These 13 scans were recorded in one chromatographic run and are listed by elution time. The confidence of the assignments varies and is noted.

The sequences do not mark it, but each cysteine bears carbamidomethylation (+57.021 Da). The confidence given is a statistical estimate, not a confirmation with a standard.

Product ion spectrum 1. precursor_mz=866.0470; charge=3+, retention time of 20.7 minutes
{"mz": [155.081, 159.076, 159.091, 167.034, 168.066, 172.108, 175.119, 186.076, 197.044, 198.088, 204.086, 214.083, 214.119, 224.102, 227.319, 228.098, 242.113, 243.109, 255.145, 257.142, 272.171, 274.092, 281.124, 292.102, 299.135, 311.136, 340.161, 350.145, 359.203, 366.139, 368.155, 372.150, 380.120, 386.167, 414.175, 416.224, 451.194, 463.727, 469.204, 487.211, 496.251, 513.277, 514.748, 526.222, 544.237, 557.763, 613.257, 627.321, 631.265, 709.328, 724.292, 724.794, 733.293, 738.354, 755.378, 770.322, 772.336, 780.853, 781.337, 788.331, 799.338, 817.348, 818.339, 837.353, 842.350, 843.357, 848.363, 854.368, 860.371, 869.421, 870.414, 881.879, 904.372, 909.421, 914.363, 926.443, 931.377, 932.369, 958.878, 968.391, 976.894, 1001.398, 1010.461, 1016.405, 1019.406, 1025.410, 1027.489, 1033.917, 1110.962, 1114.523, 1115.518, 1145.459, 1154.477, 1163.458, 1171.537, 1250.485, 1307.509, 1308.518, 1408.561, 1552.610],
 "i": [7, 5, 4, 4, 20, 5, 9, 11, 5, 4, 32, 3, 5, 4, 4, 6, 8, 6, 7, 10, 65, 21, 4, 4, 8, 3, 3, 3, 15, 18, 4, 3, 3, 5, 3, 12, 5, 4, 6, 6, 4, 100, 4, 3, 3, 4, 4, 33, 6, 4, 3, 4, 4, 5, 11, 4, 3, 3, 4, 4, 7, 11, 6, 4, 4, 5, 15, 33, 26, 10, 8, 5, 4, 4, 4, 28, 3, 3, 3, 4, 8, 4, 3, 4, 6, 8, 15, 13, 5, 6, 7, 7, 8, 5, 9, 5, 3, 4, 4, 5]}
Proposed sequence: unassigned
Measured neutral mass: 2595.119 Da

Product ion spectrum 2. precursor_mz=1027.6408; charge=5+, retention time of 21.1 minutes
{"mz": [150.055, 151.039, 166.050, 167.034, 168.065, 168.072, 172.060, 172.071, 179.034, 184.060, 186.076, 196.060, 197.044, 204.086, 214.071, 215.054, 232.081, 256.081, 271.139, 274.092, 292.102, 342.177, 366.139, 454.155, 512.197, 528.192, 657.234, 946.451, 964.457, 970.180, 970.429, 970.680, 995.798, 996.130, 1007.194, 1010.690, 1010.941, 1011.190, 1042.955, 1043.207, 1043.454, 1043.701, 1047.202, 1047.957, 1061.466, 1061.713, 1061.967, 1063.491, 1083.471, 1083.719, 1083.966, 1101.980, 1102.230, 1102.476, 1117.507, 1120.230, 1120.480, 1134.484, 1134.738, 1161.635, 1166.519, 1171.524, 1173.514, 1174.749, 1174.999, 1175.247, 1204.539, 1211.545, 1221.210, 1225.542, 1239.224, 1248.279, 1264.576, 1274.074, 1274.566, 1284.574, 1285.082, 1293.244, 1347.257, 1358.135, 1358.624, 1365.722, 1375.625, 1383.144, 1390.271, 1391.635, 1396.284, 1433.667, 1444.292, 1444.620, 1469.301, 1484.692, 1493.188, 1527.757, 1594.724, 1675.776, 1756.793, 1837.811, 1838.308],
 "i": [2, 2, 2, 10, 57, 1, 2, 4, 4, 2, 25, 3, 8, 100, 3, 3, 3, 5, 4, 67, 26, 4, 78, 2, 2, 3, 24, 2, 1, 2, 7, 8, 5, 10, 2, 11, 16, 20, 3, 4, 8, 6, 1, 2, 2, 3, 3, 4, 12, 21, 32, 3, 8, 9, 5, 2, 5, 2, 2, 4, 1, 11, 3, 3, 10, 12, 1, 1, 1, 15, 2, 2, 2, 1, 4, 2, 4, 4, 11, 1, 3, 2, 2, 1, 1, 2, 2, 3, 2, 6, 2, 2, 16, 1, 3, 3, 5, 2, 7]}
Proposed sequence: no reliable match
Measured neutral mass: 5133.168 Da

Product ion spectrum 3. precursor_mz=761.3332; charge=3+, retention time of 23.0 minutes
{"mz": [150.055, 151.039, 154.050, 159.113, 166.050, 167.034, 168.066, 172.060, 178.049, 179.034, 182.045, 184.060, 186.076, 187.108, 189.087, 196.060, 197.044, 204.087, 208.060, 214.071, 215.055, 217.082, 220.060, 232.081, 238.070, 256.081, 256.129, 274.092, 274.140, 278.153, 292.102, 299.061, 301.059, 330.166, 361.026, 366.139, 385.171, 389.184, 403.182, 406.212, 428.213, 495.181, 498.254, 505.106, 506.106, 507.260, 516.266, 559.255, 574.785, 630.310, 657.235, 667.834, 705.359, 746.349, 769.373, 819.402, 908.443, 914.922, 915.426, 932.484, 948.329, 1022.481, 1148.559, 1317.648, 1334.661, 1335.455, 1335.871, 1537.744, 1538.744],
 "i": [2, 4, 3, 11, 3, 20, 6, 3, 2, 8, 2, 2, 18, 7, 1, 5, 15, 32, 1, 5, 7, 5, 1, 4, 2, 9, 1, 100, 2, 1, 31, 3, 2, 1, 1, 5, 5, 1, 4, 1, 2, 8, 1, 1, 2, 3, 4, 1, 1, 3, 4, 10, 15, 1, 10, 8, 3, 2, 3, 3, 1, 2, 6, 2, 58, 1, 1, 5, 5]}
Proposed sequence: SVSEINPTTQMK, carrying O-linked sugar of composition HexNAc1Hex1NeuAc2 (+947.323 Da) at an undetermined site
Reliability: 90%
Could also be: none
Measured neutral mass: 2280.978 Da
Matched peaks:
ox NeuAc-H2O	274.092
Y0	1334.661
ox HexNAc	204.087
ox NeuAc	292.102
ox HexNAc-H2O	186.076
y6	705.359
a2	159.113
Y0^2	667.834
Y1^2	769.373
y7	819.402
b2	187.108
ox HexNAc-2H2O	168.066
y10	1148.559
Y1 M+1	1538.744
ox HexHexNAc	366.139
Y1	1537.744
int. SE	217.082
b4-18	385.171
ox HexHexNAcNeuAc	657.235
b4	403.182
b5	516.266
y8	932.484
y4	507.260
b6	630.310
int. PTTQ	428.213
b3	274.140
y3	406.212
y2	278.153
int. SEI	330.166
b5-18	498.254
b3-18	256.129
int. SE-28	189.087
y10^2	574.785
y3-17	389.184
int. PTTQM	559.255

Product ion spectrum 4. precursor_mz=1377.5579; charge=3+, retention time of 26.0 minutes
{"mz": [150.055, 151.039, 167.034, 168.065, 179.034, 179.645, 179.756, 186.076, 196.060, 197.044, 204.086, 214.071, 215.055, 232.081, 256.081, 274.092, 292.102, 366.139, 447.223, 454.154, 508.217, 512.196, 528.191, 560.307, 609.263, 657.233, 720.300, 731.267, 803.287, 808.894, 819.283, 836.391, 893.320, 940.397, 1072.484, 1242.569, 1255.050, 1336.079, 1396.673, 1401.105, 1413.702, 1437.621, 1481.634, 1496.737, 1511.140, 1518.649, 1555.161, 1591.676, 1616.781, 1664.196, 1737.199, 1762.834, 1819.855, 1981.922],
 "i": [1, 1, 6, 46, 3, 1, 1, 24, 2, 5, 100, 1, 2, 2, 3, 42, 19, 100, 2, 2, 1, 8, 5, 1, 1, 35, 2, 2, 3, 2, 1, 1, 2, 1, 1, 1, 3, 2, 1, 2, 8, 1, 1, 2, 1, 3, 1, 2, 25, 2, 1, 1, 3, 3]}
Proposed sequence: ITYSIVQTN[Glycan:HexNAc5Hex6Fuc1NeuAc2]CSK picked at isotope +1
Reliability: 90%
Could also be: none
Cleavages seen: 3 of 11 | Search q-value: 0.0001 | Measured neutral mass: 4129.652 Da (M+1 peak) | Residues the ladder does not order: I1-I5, V6-Q7, N9-K12
Matched peaks:
ox HexHexNAc	366.139
ox HexNAc	204.086
ox HexNAc-2H2O	168.065
ox NeuAc-H2O	274.092
ox HexHexNAcNeuAc	657.233
Y1	1616.781
ox HexNAc-H2O	186.076
ox NeuAc	292.102
Y0	1413.702
ox HexHexNAcFuc	512.196
ox Hex2HexNAc	528.191
Y3	1981.922
Y2	1819.855
Y1^2	808.894
b4-18	447.223
y6-17	720.300
y5	609.263
b5-18	560.307
y7	836.391
Y1+Fuc	1762.834
y4	508.217
Y4^2	1072.484

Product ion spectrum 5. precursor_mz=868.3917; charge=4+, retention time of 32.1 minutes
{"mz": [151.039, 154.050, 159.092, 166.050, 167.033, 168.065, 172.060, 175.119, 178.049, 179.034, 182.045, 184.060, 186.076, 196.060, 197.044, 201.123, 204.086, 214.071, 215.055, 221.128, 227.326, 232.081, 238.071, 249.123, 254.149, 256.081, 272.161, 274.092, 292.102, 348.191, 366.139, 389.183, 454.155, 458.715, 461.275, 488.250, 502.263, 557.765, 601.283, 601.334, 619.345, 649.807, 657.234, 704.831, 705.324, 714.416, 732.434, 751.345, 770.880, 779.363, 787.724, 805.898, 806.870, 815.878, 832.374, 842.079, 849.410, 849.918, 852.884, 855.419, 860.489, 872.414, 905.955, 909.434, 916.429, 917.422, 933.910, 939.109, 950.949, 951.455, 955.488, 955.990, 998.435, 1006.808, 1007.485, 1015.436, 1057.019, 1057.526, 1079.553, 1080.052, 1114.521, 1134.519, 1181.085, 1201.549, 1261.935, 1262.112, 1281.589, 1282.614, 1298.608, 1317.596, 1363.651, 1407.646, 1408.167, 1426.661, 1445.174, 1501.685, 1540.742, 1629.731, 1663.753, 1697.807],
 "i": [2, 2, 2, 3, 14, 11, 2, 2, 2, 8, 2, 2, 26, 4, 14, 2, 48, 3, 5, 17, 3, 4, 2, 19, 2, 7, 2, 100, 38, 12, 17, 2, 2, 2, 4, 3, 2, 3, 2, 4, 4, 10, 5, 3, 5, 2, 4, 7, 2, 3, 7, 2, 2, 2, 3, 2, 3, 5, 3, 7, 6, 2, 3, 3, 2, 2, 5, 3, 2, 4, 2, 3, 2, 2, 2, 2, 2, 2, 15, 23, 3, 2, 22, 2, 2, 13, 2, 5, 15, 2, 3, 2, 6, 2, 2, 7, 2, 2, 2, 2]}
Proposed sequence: TFVLSALQPSPTHSSSNTQR, carrying O-linked sugar of composition HexNAc2Hex2NeuAc2 (+1312.455 Da) at an undetermined site
Reliability: 90%
Could also be: none
Measured neutral mass: 3469.538 Da
Matched peaks:
ox NeuAc-H2O	274.092
ox HexNAc	204.086
ox NeuAc	292.102
ox HexNAc-H2O	186.076
Y0^2 M+1	1080.052
Y1^2	1181.085
b2	249.123
ox HexHexNAc	366.139
a2	221.128
Y0^2	1079.553
y12	1298.608
b3	348.191
ox HexNAc-2H2O	168.065
y12^2	649.807
Y1^3	787.724
b8	860.489
y13-17^2	705.324
ox HexHexNAcNeuAc	657.234
y16^2 M+1	849.918
b6	619.345
b7	732.434
b6-18	601.334
b4	461.275
y18^2 M+1	955.990
y17^2	905.955
y16^2	849.410
y7	779.363
y10	1114.521
y13-18^2	704.831
y10^2	557.765
y16	1697.807
b7-18	714.416
y11^2	601.283
y13	1426.661
y8^2	458.715
y8	916.429
y1	175.119
int. LSA-18	254.149
int. LS	201.123
int. LSA	272.161
y12-17	1281.589
y15^2	805.898
y18^2	955.488
y11	1201.549

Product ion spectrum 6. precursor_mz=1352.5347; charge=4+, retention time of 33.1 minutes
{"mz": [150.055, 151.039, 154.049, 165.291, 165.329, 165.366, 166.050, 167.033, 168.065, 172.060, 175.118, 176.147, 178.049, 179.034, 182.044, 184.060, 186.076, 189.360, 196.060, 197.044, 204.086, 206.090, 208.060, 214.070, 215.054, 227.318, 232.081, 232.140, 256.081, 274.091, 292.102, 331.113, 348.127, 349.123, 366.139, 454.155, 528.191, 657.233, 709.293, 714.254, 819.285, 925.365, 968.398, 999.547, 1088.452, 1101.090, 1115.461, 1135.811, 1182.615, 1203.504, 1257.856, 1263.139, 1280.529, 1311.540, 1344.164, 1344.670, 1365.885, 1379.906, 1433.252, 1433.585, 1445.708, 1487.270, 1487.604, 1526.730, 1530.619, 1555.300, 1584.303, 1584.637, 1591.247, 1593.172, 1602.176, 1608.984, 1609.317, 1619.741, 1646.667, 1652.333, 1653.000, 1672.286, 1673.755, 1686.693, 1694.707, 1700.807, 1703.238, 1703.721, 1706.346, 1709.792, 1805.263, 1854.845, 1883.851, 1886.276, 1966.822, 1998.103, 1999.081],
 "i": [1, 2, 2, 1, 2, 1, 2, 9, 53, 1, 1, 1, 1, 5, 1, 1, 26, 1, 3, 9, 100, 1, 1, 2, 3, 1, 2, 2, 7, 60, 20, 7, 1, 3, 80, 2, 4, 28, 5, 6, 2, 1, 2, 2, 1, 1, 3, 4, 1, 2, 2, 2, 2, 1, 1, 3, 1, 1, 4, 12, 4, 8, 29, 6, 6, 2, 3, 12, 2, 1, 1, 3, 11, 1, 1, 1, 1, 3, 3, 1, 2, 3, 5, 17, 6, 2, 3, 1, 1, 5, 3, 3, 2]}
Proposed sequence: GGNSNGALCHFPFLYNNHN[Glycan:HexNAc4Hex5NeuAc2]YTDCTSEGR
Reliability: 90%
Could also be: none
Cleavages seen: 6 of 27 | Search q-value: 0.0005 | Measured neutral mass: 5406.110 Da | Residues the ladder does not order: G1-H10, P12-Y20, T21-D22, C23-E26
Matched peaks:
ox HexNAc	204.086
ox HexHexNAc	366.139
ox NeuAc-H2O	274.091
ox HexNAc-2H2O	168.065
ox HexHexNAcNeuAc	657.233
ox HexNAc-H2O	186.076
ox NeuAc	292.102
y6	709.293
ox Hex2HexNAc	528.191
Y1^3	1135.811
b11	1115.461
Y4^2	1966.822
b10	968.398
Y2^3	1203.504
y2	232.140
y8	925.365
y1	175.118
Y4^3	1311.540

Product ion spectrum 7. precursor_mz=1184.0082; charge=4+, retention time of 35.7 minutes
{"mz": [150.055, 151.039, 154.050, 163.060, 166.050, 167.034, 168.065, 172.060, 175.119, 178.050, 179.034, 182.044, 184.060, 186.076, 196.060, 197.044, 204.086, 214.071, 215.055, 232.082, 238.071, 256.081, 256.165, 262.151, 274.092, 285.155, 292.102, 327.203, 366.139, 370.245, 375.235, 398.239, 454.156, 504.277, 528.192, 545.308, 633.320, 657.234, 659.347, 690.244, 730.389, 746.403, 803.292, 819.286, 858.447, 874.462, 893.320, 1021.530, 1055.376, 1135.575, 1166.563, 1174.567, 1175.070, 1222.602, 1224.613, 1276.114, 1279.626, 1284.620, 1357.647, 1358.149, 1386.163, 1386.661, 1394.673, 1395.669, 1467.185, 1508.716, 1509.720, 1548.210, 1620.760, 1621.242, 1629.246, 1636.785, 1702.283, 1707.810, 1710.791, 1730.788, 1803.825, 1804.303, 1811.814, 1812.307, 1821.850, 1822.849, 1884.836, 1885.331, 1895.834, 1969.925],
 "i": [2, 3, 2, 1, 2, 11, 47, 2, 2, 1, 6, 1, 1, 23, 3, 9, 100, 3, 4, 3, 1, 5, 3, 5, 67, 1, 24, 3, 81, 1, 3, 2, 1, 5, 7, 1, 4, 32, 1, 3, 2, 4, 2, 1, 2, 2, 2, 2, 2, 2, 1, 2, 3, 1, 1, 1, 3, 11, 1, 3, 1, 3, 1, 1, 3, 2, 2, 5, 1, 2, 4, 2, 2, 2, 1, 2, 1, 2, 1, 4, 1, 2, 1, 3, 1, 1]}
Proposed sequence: AALAAFNAQNNGSNFQLEEISR plus an N-glycan near 2368 Da; its composition is open
Reliability: 90%
Could also be: none
Measured neutral mass: 4732.004 Da
Matched peaks:
ox HexNAc	204.086
ox HexHexNAc	366.139
ox NeuAc-H2O	274.092
ox HexNAc-2H2O	168.065
ox HexHexNAcNeuAc	657.234
ox NeuAc	292.102
ox HexNAc-H2O	186.076
Y1^2	1284.620
ox Hex2HexNAc	528.192
y2	262.151
Y4^2	1548.210
y4	504.277
y5	633.320
y6	746.403
Y5^2	1629.246
y11	1279.626
y3	375.235
Y2^2 M+1	1386.661
Y1+Fuc^2 M+1	1358.149
b3	256.165
Y3^2	1467.185
b4	327.203
y7	874.462
y1	175.119
y8	1021.530
b5	398.239
b9	858.447
y9	1135.575
b8	730.389
Y1+Fuc^2	1357.647
b6	545.308
y10	1222.602
y16-17	1803.825
Y2^2	1386.163
a5	370.245
b7	659.347

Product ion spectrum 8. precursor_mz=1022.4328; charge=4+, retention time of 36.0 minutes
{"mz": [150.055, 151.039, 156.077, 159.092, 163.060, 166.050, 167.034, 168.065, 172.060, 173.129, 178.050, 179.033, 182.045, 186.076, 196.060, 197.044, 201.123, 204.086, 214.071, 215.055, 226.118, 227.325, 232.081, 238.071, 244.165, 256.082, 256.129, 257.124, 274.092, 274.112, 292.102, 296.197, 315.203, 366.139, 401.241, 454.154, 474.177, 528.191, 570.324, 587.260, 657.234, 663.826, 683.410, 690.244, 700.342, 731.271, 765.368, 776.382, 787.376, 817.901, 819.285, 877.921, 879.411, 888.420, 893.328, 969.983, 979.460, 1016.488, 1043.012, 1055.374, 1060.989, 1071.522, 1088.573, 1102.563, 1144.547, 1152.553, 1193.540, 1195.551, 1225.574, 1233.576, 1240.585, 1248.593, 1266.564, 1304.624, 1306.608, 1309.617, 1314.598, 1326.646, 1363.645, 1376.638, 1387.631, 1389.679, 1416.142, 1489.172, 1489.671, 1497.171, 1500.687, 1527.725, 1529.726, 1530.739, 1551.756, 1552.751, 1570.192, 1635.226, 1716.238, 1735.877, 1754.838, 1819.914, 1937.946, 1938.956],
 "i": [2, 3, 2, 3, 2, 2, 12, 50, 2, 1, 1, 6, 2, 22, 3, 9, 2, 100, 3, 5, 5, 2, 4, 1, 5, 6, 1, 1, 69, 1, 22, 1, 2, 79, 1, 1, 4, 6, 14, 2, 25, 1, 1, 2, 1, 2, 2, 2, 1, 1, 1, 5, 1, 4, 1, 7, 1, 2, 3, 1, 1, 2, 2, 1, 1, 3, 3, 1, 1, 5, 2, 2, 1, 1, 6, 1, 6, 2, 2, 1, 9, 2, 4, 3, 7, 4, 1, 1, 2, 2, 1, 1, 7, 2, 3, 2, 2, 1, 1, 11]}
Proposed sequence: ALPQPQN[Glycan:HexNAc4Hex5Fuc1NeuAc2]VTSLLGCTH
Reliability: 90%
Could also be: none
Cleavages seen: 9 of 15 | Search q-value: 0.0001 | Measured neutral mass: 4085.702 Da | Residues the ladder does not order: A1-L2, P3-Q4, P5-V8, G13-C14
Matched peaks:
ox HexNAc	204.086
ox HexHexNAc	366.139
ox NeuAc-H2O	274.092
ox HexNAc-2H2O	168.065
ox HexHexNAcNeuAc	657.234
ox HexNAc-H2O	186.076
ox NeuAc	292.102
Y1	1938.956
Y1^2	969.983
ox Hex2HexNAc	528.191
Y5^2	1314.598
Y4^2	1233.576
int. PQ	226.118
y8	888.420
y4	474.177
Y1+Fuc^2	1043.012
Y3^2	1152.553
Y0	1735.877
Y2^2	1071.522
y5	587.260
int. VT	201.123
y14^2	776.382
y12	1326.646
y1	156.077
y7	787.376
y2	257.124
int. VT-28	173.129
Y2+Fuc^2	1144.547
y14 M+1	1552.751
y6	700.342
y12^2	663.826
y14	1551.756
int. VTSL	401.241
y12-17	1309.617

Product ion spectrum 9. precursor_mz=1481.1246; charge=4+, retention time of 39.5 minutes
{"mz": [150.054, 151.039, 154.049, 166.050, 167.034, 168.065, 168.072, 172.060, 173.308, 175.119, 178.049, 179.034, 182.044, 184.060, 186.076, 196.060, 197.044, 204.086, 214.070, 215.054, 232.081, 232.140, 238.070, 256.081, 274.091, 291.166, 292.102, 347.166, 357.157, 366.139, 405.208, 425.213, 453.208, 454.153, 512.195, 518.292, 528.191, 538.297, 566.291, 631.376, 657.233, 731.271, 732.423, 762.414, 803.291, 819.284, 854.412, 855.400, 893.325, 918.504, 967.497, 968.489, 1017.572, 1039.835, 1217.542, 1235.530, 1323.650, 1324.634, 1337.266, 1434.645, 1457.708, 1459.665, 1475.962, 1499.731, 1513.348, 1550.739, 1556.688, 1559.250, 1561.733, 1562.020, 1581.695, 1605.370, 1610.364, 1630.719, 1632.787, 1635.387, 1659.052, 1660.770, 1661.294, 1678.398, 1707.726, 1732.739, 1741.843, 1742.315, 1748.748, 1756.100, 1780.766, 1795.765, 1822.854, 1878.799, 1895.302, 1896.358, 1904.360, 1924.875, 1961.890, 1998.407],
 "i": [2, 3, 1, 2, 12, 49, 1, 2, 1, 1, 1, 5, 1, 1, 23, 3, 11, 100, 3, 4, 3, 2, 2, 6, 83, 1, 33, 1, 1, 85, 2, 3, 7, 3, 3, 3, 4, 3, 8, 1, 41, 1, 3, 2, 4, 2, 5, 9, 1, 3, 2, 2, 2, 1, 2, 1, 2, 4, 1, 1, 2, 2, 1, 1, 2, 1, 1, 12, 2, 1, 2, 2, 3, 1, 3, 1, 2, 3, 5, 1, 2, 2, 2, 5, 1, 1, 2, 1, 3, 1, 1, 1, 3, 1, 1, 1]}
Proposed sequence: VSEHIPVYQQEENQTDVWTLLNGSK plus an N-glycan of composition HexNAc5Hex6Fuc1NeuAc3 (+3007.058 Da), site not determined
Reliability: 90%
Could also be: none
Measured neutral mass: 5920.469 Da
Matched peaks:
ox HexNAc	204.086
ox HexHexNAc	366.139
ox NeuAc-H2O	274.091
ox HexNAc-2H2O	168.065
ox HexHexNAcNeuAc	657.233
ox NeuAc	292.102
ox HexNAc-H2O	186.076
Y1^2	1559.250
b5	566.291
b4	453.208
ox Hex2HexNAc	528.191
Y4^2	1822.854
y7	732.423
a5	538.297
a4	425.213
y8	918.504
y5	518.292
ox HexHexNAcFuc	512.195
y4	405.208
Y0^2	1457.708
y9	1017.572
b7	762.414
y3	291.166
y6	631.376
Y1^3	1039.835

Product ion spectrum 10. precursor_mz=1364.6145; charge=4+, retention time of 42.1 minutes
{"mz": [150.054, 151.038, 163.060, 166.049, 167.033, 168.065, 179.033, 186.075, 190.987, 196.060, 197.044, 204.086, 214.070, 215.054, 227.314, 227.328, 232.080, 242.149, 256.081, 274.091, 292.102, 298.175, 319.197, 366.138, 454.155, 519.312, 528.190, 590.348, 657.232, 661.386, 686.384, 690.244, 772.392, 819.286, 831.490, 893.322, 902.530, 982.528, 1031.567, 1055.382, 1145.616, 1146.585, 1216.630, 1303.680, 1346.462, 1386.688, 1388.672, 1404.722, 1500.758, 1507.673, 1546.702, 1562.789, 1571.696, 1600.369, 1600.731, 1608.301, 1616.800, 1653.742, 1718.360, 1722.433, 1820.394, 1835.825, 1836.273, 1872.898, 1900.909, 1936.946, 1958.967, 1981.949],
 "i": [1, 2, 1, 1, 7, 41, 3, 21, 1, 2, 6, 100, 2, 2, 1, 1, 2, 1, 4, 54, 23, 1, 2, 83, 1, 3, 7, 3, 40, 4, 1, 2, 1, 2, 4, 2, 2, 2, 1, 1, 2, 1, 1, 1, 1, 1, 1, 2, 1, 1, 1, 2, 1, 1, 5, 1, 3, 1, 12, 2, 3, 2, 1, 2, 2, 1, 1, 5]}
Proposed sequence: IQSPLFTLDANADIGNGTTSANEAGIAASITAK with an N-glycan of about 2223 Da, composition not settled
Reliability: 90%
Could also be: none
Measured neutral mass: 5454.429 Da
Matched peaks:
ox HexNAc	204.086
ox HexHexNAc	366.138
ox HexNAc-2H2O	168.065
ox HexNAc-H2O	186.075
Y1^2	1718.360
ox Hex2HexNAc	528.190
Y4^2	1981.949
y9	831.490
y7	661.386
y6	590.348
y5	519.312
Y0^2	1616.800
y3	319.197
y10	902.530
y15	1404.722
y12	1145.616
Y3^2	1900.909
y17	1562.789
int. SPL	298.175
b6	686.384
y14	1303.680
b2	242.149
y11	1031.567
b13	1386.688

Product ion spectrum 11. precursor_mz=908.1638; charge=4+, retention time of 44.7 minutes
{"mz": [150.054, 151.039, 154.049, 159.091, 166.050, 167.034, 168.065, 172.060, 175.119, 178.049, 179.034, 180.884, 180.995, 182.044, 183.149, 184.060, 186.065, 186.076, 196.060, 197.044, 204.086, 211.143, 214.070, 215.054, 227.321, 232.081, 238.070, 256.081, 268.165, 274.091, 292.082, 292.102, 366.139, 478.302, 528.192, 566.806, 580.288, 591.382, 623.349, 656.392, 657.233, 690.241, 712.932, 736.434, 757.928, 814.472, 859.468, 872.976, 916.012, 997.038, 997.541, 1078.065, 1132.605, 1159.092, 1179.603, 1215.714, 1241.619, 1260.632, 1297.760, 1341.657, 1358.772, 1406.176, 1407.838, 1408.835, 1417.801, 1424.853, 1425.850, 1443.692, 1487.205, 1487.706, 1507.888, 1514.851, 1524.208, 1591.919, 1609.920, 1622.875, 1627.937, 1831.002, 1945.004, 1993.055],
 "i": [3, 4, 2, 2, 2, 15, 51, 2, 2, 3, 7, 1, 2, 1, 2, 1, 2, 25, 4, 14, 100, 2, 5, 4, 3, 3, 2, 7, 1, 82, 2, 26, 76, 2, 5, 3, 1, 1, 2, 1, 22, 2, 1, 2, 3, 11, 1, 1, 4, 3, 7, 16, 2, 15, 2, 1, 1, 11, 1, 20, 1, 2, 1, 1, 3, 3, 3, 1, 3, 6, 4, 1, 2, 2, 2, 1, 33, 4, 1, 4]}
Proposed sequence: LPPGLLAN[Glycan:HexNAc4Hex5NeuAc2]FTLLR
Reliability: 90%
Could also be: none
Cleavages seen: 5 of 12 | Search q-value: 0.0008 | Measured neutral mass: 3628.626 Da | Residues the ladder does not order: P3-L5, A7-L12
Matched peaks:
ox HexNAc	204.086
ox NeuAc-H2O	274.091
ox HexHexNAc	366.139
ox HexNAc-2H2O	168.065
Y1	1627.937
ox NeuAc	292.102
ox HexNAc-H2O	186.076
ox HexHexNAcNeuAc	657.233
Y4^2	1078.065
Y5^2	1159.092
Y1^2	814.472
Y3^2 M+1	997.541
ox Hex2HexNAc	528.192
Y2^2	916.012
Y3	1993.055
Y2	1831.002
Y0 M+1	1425.850
Y0	1424.853
Y3^2	997.038
a2	183.149
y1	175.119
b2	211.143
b5	478.302
Y0^2	712.932
y12^2	656.392
b6	591.382
int. PGL	268.165

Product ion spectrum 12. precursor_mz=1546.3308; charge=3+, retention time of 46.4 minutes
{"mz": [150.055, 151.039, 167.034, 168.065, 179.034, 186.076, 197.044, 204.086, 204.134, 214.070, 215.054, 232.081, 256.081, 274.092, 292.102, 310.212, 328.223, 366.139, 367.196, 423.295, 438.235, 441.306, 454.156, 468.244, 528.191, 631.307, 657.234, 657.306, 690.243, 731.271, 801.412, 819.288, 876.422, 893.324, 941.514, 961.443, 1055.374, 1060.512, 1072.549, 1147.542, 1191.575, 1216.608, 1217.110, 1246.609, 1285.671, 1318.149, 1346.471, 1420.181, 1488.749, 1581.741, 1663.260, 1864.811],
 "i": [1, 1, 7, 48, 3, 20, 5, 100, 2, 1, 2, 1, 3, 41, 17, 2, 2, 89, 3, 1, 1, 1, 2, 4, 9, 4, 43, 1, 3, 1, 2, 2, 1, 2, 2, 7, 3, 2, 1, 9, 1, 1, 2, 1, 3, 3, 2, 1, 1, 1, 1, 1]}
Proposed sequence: no peptide assigned
Measured neutral mass: 4635.971 Da

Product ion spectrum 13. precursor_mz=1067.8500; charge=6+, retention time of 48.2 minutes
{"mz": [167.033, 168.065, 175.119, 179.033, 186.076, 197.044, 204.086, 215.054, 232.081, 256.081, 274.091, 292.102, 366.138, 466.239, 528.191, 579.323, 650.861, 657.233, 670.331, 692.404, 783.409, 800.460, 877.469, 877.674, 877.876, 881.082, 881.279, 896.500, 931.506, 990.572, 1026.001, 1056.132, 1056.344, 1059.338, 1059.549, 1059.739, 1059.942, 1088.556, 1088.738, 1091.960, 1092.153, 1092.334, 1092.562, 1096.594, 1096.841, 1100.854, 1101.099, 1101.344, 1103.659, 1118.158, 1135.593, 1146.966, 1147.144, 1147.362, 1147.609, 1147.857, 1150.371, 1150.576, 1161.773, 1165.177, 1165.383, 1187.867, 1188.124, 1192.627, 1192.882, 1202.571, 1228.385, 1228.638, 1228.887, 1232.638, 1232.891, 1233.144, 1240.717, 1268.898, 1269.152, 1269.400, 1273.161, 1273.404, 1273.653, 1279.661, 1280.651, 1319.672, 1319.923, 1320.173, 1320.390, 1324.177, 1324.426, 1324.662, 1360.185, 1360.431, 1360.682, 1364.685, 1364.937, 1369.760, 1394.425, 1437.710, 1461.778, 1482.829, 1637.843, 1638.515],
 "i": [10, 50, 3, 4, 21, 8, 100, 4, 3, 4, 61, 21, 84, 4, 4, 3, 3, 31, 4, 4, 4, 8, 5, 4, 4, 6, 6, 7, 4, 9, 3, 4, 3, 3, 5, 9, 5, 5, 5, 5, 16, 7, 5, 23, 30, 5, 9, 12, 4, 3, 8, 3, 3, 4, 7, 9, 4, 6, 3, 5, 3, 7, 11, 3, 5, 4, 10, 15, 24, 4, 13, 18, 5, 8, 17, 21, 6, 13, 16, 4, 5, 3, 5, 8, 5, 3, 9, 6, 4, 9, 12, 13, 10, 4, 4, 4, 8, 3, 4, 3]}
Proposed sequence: QPQPVHLLPLHGIQHLNMVFSN[Glycan:HexNAc4Hex5NeuAc2]LTLEHINAILLGAYR
Reliability: 90%
Could also be: none
Cleavages seen: 9 of 36 | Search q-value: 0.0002 | Measured neutral mass: 6401.056 Da | Residues the ladder does not order: Q1-T24, N29-I31, G34-Y36
Matched peaks:
ox HexNAc	204.086
ox HexHexNAc	366.138
ox NeuAc-H2O	274.091
ox HexNAc-2H2O	168.065
ox HexHexNAcNeuAc	657.233
ox NeuAc	292.102
ox HexNAc-H2O	186.076
Y4^4 M+2	1233.144
Y5^4 M+2	1273.653
Y4^4 M+1	1232.891
Y5^4 M+1	1273.404
Y1^4 M+2	1101.344
Y1^4 M+1	1101.099
y9	990.572
b8-17	896.500
Y5^4	1273.161
Y1^4	1100.854
y11	1240.717
y10	1103.659
y4	466.239
ox Hex2HexNAc	528.191
b7-17	783.409
b6-17	670.331
y6	692.404
y12	1369.760
Y4^4	1232.638
y13	1482.829
y1	175.119
y5	579.323
b12-17^2	650.861

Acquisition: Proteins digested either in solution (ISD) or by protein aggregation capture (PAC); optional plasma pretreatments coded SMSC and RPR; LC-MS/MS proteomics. Sample details: material: plasma. Protein cleavage by trypsin. MS2 fragmentation method: HCD.